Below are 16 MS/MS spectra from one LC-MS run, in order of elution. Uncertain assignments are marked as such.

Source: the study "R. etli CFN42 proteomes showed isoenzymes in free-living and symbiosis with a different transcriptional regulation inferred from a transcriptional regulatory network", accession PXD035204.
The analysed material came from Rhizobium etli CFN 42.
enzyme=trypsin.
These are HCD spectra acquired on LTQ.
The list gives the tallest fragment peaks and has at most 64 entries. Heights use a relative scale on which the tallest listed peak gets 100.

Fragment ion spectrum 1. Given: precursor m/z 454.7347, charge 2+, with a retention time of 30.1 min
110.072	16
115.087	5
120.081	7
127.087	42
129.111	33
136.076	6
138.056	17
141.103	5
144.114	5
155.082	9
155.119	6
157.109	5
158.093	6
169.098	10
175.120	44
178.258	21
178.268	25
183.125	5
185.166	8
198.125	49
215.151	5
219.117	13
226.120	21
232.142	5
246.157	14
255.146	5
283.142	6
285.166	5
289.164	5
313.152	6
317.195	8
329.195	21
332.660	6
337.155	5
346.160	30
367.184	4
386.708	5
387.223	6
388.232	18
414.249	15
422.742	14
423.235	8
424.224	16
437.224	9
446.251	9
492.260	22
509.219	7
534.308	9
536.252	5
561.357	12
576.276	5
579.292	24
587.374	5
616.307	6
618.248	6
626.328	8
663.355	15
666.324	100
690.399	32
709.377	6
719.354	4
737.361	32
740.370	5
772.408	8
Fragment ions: 175.120 [y1 +R], 246.157 [y2 +A], 317.195 [y3 +A], 414.249 [y4 +P], 626.328 [y6 +PD], 740.370 [y7 +N], 169.098 [b2 +PA], 283.142 [b3 +N], 157.109 [y1-H2O], 158.093 [y1-NH3], 141.103 [a2], 255.146 [a3]
Peptide candidates:
#1 PANPDPAAR (confidence 0.85)
Formula: C38H61N13O13; From protein: Hypothetical conserved protein (RHE_CH02382, Q2K7M4); Position in protein: 192-200; Precursor neutral mass: 907.455 Da; Order taken from the database: P1-A2, P4-D5

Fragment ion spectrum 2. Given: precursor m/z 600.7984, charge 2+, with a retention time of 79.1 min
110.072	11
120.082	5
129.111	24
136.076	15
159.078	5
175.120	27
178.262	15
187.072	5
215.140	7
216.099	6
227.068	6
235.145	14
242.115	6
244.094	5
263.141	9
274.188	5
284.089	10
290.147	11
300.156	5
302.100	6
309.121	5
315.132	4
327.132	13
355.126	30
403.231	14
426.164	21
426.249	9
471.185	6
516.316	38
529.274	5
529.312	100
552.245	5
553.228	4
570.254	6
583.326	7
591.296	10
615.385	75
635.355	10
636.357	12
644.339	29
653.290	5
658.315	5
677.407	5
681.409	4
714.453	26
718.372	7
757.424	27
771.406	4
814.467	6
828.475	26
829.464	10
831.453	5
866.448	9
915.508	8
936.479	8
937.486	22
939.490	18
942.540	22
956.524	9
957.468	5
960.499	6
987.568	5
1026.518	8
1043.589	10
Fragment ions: 175.120 [y1 +R], 529.312 [y5], 644.339 [y6 +D], 757.424 [y7 +L], 956.524 [y10 +GAA], 302.100 [b3 +Q[Deamidated]DG], 939.490 [y10-NH3], 227.068 [b2-H2O], 284.089 [b3-H2O], 355.126 [b4-H2O], 426.164 [b5-H2O], 244.094 [int. DGA], 300.156 [int. ALD], 315.132 [int. DGAA]
Peptide candidates:
#1 Q[Deamidated]DGAALDPSLGR (confidence 0.99)
Formula: C49H81N15O20; From protein: NADH-quinone oxidoreductase (nuoG1, Q2K9S6); Position in protein: 348-359; Precursor neutral mass: 1199.582 Da; Order taken from the database: Q1-D2, P8-G11

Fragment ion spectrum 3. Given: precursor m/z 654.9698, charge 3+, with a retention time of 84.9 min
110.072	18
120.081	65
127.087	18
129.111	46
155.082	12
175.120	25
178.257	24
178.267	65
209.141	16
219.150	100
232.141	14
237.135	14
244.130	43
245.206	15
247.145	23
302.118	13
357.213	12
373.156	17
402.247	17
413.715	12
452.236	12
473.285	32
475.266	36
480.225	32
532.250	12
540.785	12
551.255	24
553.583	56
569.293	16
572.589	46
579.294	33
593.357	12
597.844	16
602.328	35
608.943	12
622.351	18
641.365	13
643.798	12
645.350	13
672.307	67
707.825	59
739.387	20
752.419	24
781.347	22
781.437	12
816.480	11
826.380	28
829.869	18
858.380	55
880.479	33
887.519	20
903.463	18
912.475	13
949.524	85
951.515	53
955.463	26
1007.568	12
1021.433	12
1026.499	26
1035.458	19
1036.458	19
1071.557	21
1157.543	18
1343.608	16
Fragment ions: 175.120 [y1 +R], 232.141 [y2 +G], 402.247 [y4 +GL], 473.285 [y5 +A], 602.328 [y6 +E], 739.387 [y7 +H], 413.715 [y8 2+ +S], 955.463 [y9 +E], 1026.499 [y10 +A], 1157.543 [y11 +M], 643.798 [y12 2+ +E], 1343.608 [y13 +G], 672.307 [y13 2+], 707.825 [y14 2+ +A], 781.347 [y15 2+ +M[Oxidation]], 829.869 [y16 2+ +P], 553.583 [y16 3+], 858.380 [y17 2+ +G], 572.589 [y17 3+], 247.145 [b2 +FV], 826.380 [y17-CH4SO 2+], 219.150 [a2], 302.118 [int. GPM[Oxidation]], 373.156 [int. GPM[Oxidation]A], 110.072 [imm(H)], 120.081 [imm(F)]
Peptide candidates:
#1 FVGPM[Oxidation]AGEMAESHEAGLGR selected as M+1 (confidence 0.99)
Formula: C82H128N24O28S2; From protein: Coenzyme A biosynthesis bifunctional protein CoaBC (dfp, Q2KDC2); Position in protein: 148-166; Precursor neutral mass: 1961.888 Da (M+1 peak); Order taken from the database: F1-V2, G16-L17

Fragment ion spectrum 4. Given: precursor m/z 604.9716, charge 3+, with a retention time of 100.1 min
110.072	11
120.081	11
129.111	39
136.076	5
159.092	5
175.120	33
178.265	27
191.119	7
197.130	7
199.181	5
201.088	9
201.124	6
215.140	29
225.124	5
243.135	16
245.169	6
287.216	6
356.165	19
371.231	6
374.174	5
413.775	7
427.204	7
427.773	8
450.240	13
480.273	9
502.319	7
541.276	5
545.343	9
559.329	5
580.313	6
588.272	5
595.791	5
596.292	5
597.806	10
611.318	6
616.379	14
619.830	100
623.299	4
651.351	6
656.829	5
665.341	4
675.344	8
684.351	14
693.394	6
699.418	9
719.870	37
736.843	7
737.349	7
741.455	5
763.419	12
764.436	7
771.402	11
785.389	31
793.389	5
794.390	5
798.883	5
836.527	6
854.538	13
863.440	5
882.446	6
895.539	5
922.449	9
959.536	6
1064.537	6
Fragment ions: 175.120 [y1 +R], 559.329 [y4 +RLD], 450.240 [y7 2+ +PQD], 619.830 [y10 2+ +PLE], 684.351 [y11 2+ +E], 719.870 [y12 2+ +A], 785.389 [y13 2+ +M], 243.135 [b2 +EL], 374.174 [b3 +M], 882.446 [y7-NH3], 611.318 [y10-NH3 2+], 675.344 [y11-H2O 2+], 225.124 [b2-H2O], 356.165 [b3-H2O], 427.204 [b4-H2O], 215.140 [a2], 201.088 [int. AE]
Peptide candidates:
#1 ELMAEPLEPQDRLDR selected as M+1 (confidence 0.99)
Formula: C76H126N22O27S; From protein: phosphoenolpyruvate--protein phosphotransferase (ptsP, Q2K3T0); Position in protein: 17-31; Precursor neutral mass: 1811.893 Da (M+1 peak); Order taken from the database: E1-L2, P6-E8, P9-D11, R12-D14

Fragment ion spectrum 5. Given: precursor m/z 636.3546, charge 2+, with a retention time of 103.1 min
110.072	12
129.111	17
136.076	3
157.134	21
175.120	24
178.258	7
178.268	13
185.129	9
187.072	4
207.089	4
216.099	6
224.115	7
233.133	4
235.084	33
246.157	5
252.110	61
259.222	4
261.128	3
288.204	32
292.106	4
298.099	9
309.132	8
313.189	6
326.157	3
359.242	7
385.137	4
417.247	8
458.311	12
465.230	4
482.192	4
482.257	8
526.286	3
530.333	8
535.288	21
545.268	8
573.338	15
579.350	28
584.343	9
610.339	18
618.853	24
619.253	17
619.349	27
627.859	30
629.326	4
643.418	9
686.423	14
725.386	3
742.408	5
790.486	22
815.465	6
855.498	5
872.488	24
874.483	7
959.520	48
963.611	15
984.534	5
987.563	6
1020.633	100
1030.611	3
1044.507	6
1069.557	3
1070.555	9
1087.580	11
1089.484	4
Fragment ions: 175.120 [y1 +R], 246.157 [y2 +A], 359.242 [y3 +L], 458.311 [y4 +V], 573.338 [y5 +D], 686.423 [y6 +I], 815.465 [y7 +E], 872.488 [y8 +G], 959.520 [y9 +S], 1087.580 [y10 +Q], 185.129 [b2 +AL], 313.189 [b3 +Q], 1070.555 [y10-NH3], 535.288 [y10-H2O 2+], 157.134 [a2]
Peptide candidates:
#1 ALQSGEIDVLAR (confidence 0.99)
Formula: C54H94N16O19; From protein: General L-amino acid ABC transporter, substrate-binding protein (aapJ, Q2K902); Position in protein: 98-109; Precursor neutral mass: 1270.695 Da; Order taken from the database: A1-L2

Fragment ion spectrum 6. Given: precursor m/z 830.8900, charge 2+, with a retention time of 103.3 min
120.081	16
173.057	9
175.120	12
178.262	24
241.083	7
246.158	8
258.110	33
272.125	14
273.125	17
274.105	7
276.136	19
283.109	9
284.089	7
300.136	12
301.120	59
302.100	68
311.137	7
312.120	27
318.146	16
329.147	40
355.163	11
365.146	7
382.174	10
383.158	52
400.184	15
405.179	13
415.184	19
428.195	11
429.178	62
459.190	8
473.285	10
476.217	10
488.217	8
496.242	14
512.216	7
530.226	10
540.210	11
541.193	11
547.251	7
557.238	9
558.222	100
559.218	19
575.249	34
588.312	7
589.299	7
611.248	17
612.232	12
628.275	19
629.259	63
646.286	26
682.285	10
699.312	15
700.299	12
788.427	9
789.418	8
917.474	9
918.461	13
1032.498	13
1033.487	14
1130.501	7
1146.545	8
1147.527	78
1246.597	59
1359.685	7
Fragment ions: 175.120 [y1 +R], 246.158 [y2 +A], 473.285 [y4 +QV], 588.312 [y5 +D], 788.427 [y7 +TV], 917.474 [y8 +E], 1032.498 [y9 +D], 1147.527 [y10 +N[Deamidated]], 1246.597 [y11 +V], 1359.685 [y12 +I], 173.057 [b2 +DG], 302.100 [b3 +E], 415.184 [b4 +I], 1130.501 [y10-NH3], 284.089 [b3-H2O], 496.242 [b5-H2O], 274.105 [a3]
Peptide candidates:
#1 DGEIVN[Deamidated]DETVDQVAR (confidence 0.75)
#2 DGEIVNDETVDQ[Deamidated]VAR (confidence 0.05)
Precursor neutral mass: 1659.765 Da

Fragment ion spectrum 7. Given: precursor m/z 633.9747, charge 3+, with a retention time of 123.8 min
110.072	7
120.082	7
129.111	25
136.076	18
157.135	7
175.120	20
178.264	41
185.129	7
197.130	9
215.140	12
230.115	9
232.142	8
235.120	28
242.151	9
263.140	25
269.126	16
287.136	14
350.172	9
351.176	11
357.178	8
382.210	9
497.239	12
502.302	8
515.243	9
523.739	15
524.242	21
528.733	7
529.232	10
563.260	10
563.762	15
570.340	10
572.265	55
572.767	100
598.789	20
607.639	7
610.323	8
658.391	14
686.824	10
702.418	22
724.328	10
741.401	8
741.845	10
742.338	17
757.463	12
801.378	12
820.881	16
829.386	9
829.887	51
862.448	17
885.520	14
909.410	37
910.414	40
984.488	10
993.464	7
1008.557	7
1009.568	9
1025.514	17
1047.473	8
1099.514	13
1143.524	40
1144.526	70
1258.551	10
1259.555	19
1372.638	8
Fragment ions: 175.120 [y1 +R], 232.142 [y2 +G], 909.410 [y7], 523.739 [y8 2+ +H], 1143.524 [y9 +P], 572.265 [y9 2+], 1258.551 [y10 +D], 829.386 [y14 2+], 242.151 [b3 +GAI], 563.260 [y9-H2O 2+], 741.845 [y12-NH3 2+], 382.210 [b5-H2O], 269.126 [int. GTQ-H2O], 287.136 [int. GTQ], 357.178 [int. QLD], 110.072 [imm(H)], 524.242 [y8 2+ isotope], 563.762 [y9-H2O 2+ isotope], 572.767 [y9 2+ isotope], 829.887 [y14 2+ isotope], 910.414 [y7 isotope], 1144.526 [y9 isotope], 1259.555 [y10 isotope]
Peptide candidates:
#1 GAIGTQLDPHSC[Carbamidomethyl]WMLGR selected as M+1 (confidence 0.90)
Formula: C81H127N25O24S2; From protein: Cystathionine gamma-synthase protein (mdeAf, Q2JZS3); Position in protein: 269-285; Precursor neutral mass: 1898.902 Da (M+1 peak); Order taken from the database: G1-I3, G4-L7, S11-L15

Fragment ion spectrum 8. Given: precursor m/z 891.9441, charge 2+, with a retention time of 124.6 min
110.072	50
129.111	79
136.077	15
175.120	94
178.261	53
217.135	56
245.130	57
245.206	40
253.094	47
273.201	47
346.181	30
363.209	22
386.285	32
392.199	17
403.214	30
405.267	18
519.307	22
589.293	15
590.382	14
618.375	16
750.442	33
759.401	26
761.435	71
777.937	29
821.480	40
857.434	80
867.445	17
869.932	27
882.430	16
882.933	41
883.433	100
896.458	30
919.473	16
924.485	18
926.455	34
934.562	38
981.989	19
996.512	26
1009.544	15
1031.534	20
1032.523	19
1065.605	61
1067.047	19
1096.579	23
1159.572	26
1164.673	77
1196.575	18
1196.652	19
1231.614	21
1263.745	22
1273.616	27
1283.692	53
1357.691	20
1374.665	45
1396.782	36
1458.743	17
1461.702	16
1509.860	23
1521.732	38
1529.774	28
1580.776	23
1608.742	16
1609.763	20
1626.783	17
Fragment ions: 175.120 [y1 +R], 857.434 [y6], 245.130 [b2 +PF], 392.199 [b3 +F], 926.455 [b7], 1461.702 [b11], 996.512 [y7-NH3], 1159.572 [y8-NH3], 1273.616 [y9-NH3], 1374.665 [y10-NH3], 1521.732 [y11-NH3], 217.135 [a2], 882.933 [precursor-H2O 2+], 883.433 [precursor-NH3 2+], 136.077 [imm(Y)]
Peptide candidates:
#1 PFFTNYRPQFYFR (confidence 0.90)
Formula: C89H115N21O19; Precursor neutral mass: 1781.874 Da; Order taken from the database: P1-F2, T4-R7, P8-Y11

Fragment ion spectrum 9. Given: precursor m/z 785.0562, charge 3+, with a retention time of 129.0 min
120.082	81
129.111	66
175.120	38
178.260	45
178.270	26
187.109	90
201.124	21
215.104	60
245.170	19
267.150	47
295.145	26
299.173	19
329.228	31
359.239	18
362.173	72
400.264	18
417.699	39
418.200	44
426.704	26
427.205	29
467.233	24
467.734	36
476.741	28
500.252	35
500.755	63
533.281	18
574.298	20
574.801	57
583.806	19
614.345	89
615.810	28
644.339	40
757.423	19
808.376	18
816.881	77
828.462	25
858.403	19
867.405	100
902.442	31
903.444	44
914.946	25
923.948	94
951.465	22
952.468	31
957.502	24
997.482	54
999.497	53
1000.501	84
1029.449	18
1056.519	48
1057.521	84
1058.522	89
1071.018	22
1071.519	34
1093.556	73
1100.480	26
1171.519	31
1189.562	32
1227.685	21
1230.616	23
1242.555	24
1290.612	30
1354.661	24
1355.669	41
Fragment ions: 175.120 [y1 +R], 359.239 [y3 +AL], 902.442 [y8], 999.497 [y9 +P], 500.252 [y9 2+], 1056.519 [y10 +G], 426.704 [b8 2+], 951.465 [b9 +V], 417.699 [b8-H2O 2+], 467.233 [b9-H2O 2+], 574.298 [b11-H2O 2+], 418.200 [b8-H2O 2+ isotope], 427.205 [b8 2+ isotope], 467.734 [b9-H2O 2+ isotope], 500.755 [y9 2+ isotope], 574.801 [b11-H2O 2+ isotope], 903.444 [y8 isotope], 952.468 [b9 isotope], 1000.501 [y9 isotope], 1057.521 [y10 isotope], 1058.522 [y10 2nd isotope]
Peptide candidates:
#1 DRHGGEVTVLTMGPPMAEDALR selected as M+1 (confidence 0.90)
Formula: C98H162N30O33S2; From protein: Protein FixA (RHE_PD00224, Q8KIN8); Position in protein: 50-71; Precursor neutral mass: 2352.147 Da (M+1 peak); Order taken from the database: D1-T8, L10-M12, P15-D19, A20-L21

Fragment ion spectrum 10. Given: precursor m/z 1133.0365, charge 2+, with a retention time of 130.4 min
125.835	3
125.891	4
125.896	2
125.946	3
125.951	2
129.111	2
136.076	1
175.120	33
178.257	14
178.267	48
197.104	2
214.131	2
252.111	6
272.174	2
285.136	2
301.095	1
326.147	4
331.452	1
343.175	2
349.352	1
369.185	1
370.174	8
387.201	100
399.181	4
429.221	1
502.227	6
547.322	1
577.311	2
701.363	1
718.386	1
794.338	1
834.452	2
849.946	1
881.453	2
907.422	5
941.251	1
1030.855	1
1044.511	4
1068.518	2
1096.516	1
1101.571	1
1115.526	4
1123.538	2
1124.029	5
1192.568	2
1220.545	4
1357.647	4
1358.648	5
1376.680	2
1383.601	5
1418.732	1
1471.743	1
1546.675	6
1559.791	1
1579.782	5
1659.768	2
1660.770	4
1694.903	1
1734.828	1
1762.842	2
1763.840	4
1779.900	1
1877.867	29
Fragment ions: 175.120 [y1 +R], 387.201 [y3 +PD], 502.227 [y4 +D], 794.338 [y6 +YE], 907.422 [y7 +L], 1220.545 [y10 +SPE], 1383.601 [y11 +Y], 1546.675 [y12 +Y], 1659.768 [y13 +L], 214.131 [b2 +GR], 343.175 [b3 +E], 718.386 [b6 +YVL], 881.453 [b7 +Y], 1044.511 [b8 +Y], 1357.647 [b11 +SPE], 1762.842 [b14 +LYE], 1877.867 [b15 +D], 369.185 [y3-H2O], 370.174 [y3-NH3], 197.104 [b2-NH3], 326.147 [b3-NH3], 701.363 [b6-NH3], 1123.538 [precursor-H2O 2+], 1124.029 [precursor-NH3 2+], 136.076 [imm(Y)], 1358.648 [b11 isotope], 1660.770 [y13 isotope], 1763.840 [b14 isotope]
Peptide candidates:
#1 GREYVLYYSPELYEDPDR selected as M+1 (confidence 0.99)
Formula: C103H146N24O34; From protein: Outer membrane protein, OmpA family (RHE_CH02417, Q2K7J1); Position in protein: 531-548; Precursor neutral mass: 2264.058 Da (M+1 peak); Order taken from the database: G1-R2, Y4-V5, S9-E11, Y13-E14, P16-D17

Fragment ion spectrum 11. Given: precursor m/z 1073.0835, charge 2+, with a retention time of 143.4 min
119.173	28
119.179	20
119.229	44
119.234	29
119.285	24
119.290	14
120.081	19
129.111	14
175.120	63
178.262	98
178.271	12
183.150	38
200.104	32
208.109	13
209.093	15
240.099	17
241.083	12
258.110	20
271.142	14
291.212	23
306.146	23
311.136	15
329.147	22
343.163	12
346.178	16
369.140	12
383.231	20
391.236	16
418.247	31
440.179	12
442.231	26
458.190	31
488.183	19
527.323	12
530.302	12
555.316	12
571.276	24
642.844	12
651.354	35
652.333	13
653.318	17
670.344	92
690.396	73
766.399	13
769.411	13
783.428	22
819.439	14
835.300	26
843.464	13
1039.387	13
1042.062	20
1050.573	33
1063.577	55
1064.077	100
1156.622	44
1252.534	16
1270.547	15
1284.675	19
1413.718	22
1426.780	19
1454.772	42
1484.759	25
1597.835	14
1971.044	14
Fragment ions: 175.120 [y1 +R], 690.396 [y6], 819.439 [y7 +E], 651.354 [y11 2+], 346.178 [b3 +FPT], 530.302 [b5 +LA], 843.464 [b8 +LAE], 1454.772 [b13], 418.247 [y3-NH3], 1156.622 [y10-NH3], 1284.675 [y11-NH3], 642.844 [y11-NH3 2+], 1413.718 [y12-NH3], 1484.759 [y13-NH3], 1597.835 [y14-NH3], 1050.573 [b10-H2O], 1426.780 [a13], 1063.577 [precursor-H2O 2+], 1064.077 [precursor-NH3 2+], 306.146 [int. SAF], 311.136 [int. AEQ-H2O], 329.147 [int. AEQ], 383.231 [int. PTLA], 442.231 [int. LAEQ], 120.081 [imm(F)]
Peptide candidates:
#1 FPTLALAEQPTREPSAFLR selected as M+1 (confidence 0.90)
Formula: C98H154N26O28; From protein: Cytochrome P450 monooxygenase protein (RHE_PD00251, Q8KLD8); Position in protein: 397-415; Precursor neutral mass: 2144.152 Da (M+1 peak); Order taken from the database: F1-T3, L4-A5, L6-E8, Q9-R12, P14-L18

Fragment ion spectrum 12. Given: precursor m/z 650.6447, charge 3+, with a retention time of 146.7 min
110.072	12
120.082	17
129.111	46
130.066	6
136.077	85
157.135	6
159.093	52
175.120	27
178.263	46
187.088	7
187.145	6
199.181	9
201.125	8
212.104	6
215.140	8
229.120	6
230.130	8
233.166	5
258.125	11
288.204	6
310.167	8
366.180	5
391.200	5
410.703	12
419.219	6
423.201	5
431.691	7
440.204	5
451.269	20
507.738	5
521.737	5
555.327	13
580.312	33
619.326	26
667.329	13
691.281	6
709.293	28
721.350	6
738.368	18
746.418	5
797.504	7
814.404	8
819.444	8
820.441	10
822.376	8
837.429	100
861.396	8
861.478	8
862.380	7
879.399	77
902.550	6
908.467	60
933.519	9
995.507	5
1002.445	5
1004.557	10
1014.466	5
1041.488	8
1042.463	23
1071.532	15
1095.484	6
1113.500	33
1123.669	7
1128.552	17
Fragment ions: 175.120 [y1 +R], 288.204 [y2 +L], 451.269 [y3 +Y], 580.312 [y4 +E], 837.429 [y6 +WA], 419.219 [y6 2+], 908.467 [y7 +A], 1071.532 [y8 +Y], 1128.552 [y9 +G], 229.120 [b2 +EV], 366.180 [b3 +H], 423.201 [b4 +G], 212.104 [b4 2+], 709.293 [b7 +N[Deamidated]GN], 822.376 [b8 +L], 879.399 [b9 +G], 440.204 [b9 2+], 1042.463 [b10 +Y], 521.737 [b10 2+], 1113.500 [b11 +A], 410.703 [y6-NH3 2+], 691.281 [b7-H2O], 862.380 [b9-NH3], 431.691 [b9-NH3 2+], 1095.484 [b11-H2O], 201.125 [a2], 1014.466 [a10], 230.130 [int. AW-CO], 258.125 [int. AW], 110.072 [imm(H)], 136.077 [imm(Y)], 159.093 [imm(W)]
Peptide candidates:
#1 EVHGN[Deamidated]GNLGYAWAEYLR (confidence 0.75)
#2 EVHGNGN[Deamidated]LGYAWAEYLR (confidence 0.20)
From protein: Hypothetical conserved protein (RHE_PD00079, Q8KL08); Position in protein: 82-98; Precursor neutral mass: 1948.912 Da

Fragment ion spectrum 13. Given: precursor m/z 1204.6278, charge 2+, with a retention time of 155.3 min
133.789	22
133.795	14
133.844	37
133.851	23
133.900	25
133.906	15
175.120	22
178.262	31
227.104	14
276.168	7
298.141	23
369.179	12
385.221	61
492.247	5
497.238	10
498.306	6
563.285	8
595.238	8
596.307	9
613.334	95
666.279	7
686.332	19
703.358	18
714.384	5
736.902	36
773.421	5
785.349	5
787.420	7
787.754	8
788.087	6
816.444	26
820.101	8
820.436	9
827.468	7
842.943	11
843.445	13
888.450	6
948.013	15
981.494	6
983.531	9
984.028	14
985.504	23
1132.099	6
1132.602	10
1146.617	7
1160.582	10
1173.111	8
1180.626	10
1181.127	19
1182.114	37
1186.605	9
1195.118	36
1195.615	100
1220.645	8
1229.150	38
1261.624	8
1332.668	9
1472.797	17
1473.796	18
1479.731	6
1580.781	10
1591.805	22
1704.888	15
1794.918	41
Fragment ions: 175.120 [y1 +R], 703.358 [y6], 816.444 [y7 +I], 1160.582 [y11], 1261.624 [y12 +T], 1332.668 [y13 +A], 1479.731 [y14 +F], 1580.781 [y15 +T], 1794.918 [y17 +TI], 385.221 [b3 +RID], 498.306 [b4 +L], 613.334 [b5 +D], 714.384 [b6 +T], 827.468 [b7 +I], 1146.617 [b10 +TFA], 1591.805 [b15], 1704.888 [b16 +I], 686.332 [y6-NH3], 596.307 [b5-NH3], 1195.118 [precursor-H2O 2+], 1195.615 [precursor-NH3 2+]
Peptide candidates:
#1 RIDLDTITFATGSAEIPMTQAR selected as M+1 (confidence 0.99)
Formula: C103H171N29O35S; From protein: Outer membrane protein, OmpA family (RHE_CH02417, Q2K7J1); Position in protein: 615-636; Precursor neutral mass: 2407.241 Da (M+1 peak); Order taken from the database: R1-D3, G12-E15, P17-A21

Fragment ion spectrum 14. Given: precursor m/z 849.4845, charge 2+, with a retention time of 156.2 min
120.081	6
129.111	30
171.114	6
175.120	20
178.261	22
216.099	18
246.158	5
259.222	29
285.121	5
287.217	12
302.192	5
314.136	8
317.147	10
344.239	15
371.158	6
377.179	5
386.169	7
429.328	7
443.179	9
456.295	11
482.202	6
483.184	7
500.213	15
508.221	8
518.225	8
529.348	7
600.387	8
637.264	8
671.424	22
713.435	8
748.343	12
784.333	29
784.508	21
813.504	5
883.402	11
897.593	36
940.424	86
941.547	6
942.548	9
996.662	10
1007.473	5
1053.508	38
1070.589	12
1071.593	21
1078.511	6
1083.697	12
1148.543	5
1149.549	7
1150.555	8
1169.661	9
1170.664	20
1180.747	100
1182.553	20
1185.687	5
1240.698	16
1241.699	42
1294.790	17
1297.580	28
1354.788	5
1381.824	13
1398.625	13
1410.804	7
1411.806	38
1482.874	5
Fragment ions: 175.120 [y1 +R], 246.158 [y2 +A], 529.348 [y5 +GLL], 600.387 [y6 +A], 671.424 [y7 +A], 784.508 [y8 +I], 897.593 [y9 +L], 996.662 [y10 +V], 1083.697 [y11 +S], 1180.747 [y12 +P], 1294.790 [y13 +N], 1381.824 [y14 +S], 1482.874 [y15 +T], 216.099 [b2 +TN], 317.147 [b3 +T], 518.225 [b5 +SN], 386.169 [b4-H2O], 500.213 [b5-H2O]
Peptide candidates:
#1 TNTSNPSVLIAAGLLAR (confidence 0.99)
Formula: C73H128N22O24; From protein: Aconitate hydratase (acnA, Q2K397); Position in protein: 438-454; Precursor neutral mass: 1696.954 Da; Order taken from the database: T1-N2, G13-L15

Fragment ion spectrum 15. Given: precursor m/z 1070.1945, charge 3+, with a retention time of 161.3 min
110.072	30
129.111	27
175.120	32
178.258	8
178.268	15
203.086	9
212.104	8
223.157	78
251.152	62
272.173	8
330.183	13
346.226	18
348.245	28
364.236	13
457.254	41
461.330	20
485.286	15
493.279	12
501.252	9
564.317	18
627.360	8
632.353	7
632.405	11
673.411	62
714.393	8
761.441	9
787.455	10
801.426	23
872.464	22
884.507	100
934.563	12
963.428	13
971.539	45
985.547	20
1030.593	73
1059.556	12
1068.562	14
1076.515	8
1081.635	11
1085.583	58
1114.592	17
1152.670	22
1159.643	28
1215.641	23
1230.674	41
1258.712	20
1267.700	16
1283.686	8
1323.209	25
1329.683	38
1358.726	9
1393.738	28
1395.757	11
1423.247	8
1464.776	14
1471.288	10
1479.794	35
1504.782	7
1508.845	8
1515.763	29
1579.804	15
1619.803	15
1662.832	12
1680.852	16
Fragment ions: 175.120 [y1 +R], 457.254 [y4 +PQG], 627.360 [y6 +GL], 714.393 [y7 +S], 801.426 [y8 +S], 872.464 [y9 +A], 985.547 [y10 +L], 493.279 [y10 2+], 1114.592 [y11 +E], 1215.641 [y12 +T], 1329.683 [y13 +N], 1515.763 [y14 +W], 1662.832 [y15 +F], 1068.562 [b9]
Peptide candidates:
#1 TVAFN[Deamidated]SYKRIDSYFWNTELASSGLPQGR (confidence 0.85)
Formula: C145H214N38O45; From protein: Probable peptide ABC transporter, substrate-binding protein (RHE_CH00175, Q2KDT6); Position in protein: 356-383; Precursor neutral mass: 3207.562 Da; Order taken from the database: T1-R9, I10-Y13, G23-L24, P25-G27

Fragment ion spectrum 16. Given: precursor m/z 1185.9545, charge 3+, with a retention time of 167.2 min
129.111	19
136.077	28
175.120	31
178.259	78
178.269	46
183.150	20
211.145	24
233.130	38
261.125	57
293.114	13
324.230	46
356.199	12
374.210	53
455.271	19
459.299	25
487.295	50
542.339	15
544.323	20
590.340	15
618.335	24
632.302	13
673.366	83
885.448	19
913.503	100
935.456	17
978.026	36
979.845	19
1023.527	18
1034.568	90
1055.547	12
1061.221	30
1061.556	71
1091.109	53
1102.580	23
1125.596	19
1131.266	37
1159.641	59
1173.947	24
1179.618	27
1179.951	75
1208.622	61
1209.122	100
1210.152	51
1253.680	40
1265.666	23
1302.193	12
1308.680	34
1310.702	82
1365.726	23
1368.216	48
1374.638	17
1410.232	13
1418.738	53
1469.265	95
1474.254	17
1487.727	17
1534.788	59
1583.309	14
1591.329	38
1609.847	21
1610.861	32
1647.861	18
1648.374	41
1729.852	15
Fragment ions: 175.120 [y1 +R], 544.323 [y5], 673.366 [y6 +E], 885.448 [y8 +PD], 913.503 [y16 2+], 978.026 [y17 2+ +E], 1034.568 [y18 2+ +L], 1091.109 [y19 2+ +I], 1159.641 [y20 2+ +H], 1253.680 [y22 2+ +ST], 1310.702 [y23 2+ +N], 1368.216 [y24 2+ +D], 1418.738 [y25 2+ +T], 1469.265 [y26 2+ +T], 1534.788 [y27 2+ +M], 1591.329 [y28 2+ +L], 1061.221 [y28 3+], 1647.861 [y29 2+ +I], 1131.266 [y30 3+ +P], 261.125 [b2 +YP], 374.210 [b3 +I], 487.295 [b4 +L], 618.335 [b5 +M], 935.456 [b8 +TTD], 1374.638 [b12], 1487.727 [b13 +I], 1729.852 [b15 +LE], 1302.193 [y23-NH3 2+], 1410.232 [y25-NH3 2+], 356.199 [b3-H2O], 233.130 [a2], 459.299 [a4], 590.340 [a5], 1179.618 [precursor-H2O 3+], 1179.951 [precursor-NH3 3+], 183.150 [int. PI-CO], 211.145 [int. PI], 324.230 [int. PIL], 455.271 [int. PILM], 136.077 [imm(Y)], 1061.556 [y28 3+ isotope], 1648.374 [y29 2+ isotope]
Peptide candidates:
#1 YPILMTTDNSTHILEPIVQIYARPDEQLAGR selected as M+1 (confidence 0.98)
Formula: C158H252N42O49S; From protein: LPS-assembly protein LptD (lptD, Q2KA81); Position in protein: 510-540; Precursor neutral mass: 3554.842 Da (M+1 peak); Order taken from the database: S10-T11, P16-R23, P24-D25, Q27-G30